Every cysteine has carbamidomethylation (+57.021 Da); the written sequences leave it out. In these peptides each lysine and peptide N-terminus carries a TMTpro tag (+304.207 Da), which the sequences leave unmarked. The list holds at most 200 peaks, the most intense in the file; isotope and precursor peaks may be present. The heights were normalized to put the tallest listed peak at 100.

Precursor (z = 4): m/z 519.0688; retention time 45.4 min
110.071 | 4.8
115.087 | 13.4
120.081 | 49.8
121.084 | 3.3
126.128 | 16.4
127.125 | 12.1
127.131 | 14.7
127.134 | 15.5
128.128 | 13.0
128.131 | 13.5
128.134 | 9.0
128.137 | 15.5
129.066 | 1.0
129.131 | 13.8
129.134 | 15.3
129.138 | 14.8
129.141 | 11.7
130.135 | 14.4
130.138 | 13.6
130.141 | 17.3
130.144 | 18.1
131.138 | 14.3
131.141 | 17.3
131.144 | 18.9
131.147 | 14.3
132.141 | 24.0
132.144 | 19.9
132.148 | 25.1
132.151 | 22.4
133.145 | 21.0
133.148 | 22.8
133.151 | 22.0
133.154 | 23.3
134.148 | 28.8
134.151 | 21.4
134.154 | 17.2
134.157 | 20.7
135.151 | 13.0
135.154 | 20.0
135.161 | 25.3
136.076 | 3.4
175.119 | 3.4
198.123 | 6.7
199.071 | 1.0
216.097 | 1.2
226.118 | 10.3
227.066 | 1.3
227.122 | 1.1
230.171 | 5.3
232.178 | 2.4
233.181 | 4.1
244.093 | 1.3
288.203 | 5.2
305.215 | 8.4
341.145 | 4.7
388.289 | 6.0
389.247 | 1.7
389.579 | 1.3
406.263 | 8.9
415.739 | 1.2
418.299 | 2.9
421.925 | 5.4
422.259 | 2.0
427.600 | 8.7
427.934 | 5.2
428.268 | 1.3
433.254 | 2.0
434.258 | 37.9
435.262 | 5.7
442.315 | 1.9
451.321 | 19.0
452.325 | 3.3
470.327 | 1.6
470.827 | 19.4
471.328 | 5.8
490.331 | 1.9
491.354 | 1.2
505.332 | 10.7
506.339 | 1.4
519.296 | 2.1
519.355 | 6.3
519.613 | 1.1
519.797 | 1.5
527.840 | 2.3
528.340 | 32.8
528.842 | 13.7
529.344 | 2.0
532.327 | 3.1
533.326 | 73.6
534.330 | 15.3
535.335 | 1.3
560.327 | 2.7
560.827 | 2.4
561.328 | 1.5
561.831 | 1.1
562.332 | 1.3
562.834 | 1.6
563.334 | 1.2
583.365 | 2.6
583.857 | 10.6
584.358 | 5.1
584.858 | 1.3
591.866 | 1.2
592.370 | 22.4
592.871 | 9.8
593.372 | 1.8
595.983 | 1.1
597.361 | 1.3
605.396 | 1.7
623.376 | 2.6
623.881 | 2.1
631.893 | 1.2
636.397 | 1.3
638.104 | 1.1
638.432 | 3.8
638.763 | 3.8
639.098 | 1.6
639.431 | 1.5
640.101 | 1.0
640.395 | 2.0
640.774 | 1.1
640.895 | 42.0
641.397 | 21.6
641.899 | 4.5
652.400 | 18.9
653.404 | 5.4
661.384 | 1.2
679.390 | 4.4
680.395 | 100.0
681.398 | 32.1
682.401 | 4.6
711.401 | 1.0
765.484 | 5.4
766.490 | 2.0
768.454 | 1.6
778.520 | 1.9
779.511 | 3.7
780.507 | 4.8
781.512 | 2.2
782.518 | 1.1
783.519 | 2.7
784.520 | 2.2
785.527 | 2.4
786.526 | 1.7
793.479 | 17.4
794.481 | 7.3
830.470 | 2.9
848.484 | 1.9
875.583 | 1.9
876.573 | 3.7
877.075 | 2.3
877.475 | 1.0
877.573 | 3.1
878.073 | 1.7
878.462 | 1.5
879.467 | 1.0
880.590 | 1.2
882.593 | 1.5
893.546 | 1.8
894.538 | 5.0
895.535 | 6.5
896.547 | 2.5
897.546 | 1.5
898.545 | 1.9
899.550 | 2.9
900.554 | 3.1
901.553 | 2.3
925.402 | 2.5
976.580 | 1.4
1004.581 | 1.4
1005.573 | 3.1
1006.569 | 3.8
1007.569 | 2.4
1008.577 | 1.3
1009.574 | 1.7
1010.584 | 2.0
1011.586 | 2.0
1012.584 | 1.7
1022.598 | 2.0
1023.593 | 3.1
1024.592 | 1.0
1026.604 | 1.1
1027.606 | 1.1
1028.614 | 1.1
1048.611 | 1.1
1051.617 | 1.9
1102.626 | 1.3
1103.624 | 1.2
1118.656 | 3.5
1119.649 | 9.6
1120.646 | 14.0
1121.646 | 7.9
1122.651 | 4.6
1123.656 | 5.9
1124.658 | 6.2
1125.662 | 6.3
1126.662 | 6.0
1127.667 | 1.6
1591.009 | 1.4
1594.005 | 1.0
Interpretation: EVFIPQDGKK
Estimated probability: 99%
Formula: C77[13C]21H160N16[15N]6O25
Calculated monoisotopic mass: 2072.2452 Da
Backbone bonds with an ion: 9 of 9
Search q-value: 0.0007
Taxon: Homo sapiens
Order not shown by the fragments: none
Annotation: {"120.081": "imm(F)", "121.084": "imm(F) isotope", "126.128": "reporter", "127.125": "reporter", "127.131": "reporter", "127.134": "reporter", "128.128": "reporter", "128.131": "reporter", "128.134": "reporter", "128.137": "reporter", "129.131": "reporter", "129.134": "reporter", "129.138": "reporter", "129.141": "reporter", "130.135": "reporter", "130.138": "reporter", "130.141": "reporter", "130.144": "reporter", "131.138": "reporter", "131.141": "reporter", "131.144": "reporter", "131.147": "reporter", "132.141": "reporter", "132.144": "reporter", "132.148": "reporter", "132.151": "reporter", "133.145": "reporter", "133.148": "reporter", "133.151": "reporter", "133.154": "reporter", "134.148": "reporter", "134.151": "reporter", "134.154": "reporter", "134.157": "reporter", "135.151": "reporter", "135.154": "reporter", "135.161": "reporter", "198.123": "int(PQ-CO)", "216.097": "int(QD-CO)", "226.118": "int(PQ)", "227.122": "int(PQ) isotope", "244.093": "int(QD)", "305.215": "whole tag", "341.145": "int(PQD)", "406.263": "a1", "427.600": "y6+++", "427.934": "y6+++ isotope", "428.268": "y6+++ 2nd isotope", "434.258": "b1", "435.262": "b1 isotope", "442.315": "y2++", "451.321": "y1", "452.325": "y1 isotope", "470.827": "y3++", "471.328": "y3++ isotope", "490.331": "int(GK)", "505.332": "a2", "506.339": "a2 isotope", "528.340": "y4++", "528.842": "y4++ isotope", "529.344": "y4++ 2nd isotope", "533.326": "b2", "534.330": "b2 isotope", "535.335": "b2 2nd isotope", "583.365": "y5-H2O++", "583.857": "y5-NH3++", "584.358": "y5-NH3++ isotope", "584.858": "y5-NH3++ 2nd isotope", "592.370": "y5++", "592.871": "y5++ isotope", "593.372": "y5++ 2nd isotope", "631.893": "y6-H2O++", "640.895": "y6++", "641.397": "y6++ isotope", "641.899": "y6++ 2nd isotope", "652.400": "a3", "653.404": "a3 isotope", "680.395": "b3", "681.398": "b3 isotope", "682.401": "b3 2nd isotope", "765.484": "a4", "766.490": "a4 isotope", "793.479": "b4", "794.481": "b4 isotope", "830.470": "int(PQDGK)"}

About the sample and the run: Origin (species): Homo sapiens. The sample: material: cells. Proteins were digested with trypsin. Spectra were acquired by HCD fragmentation.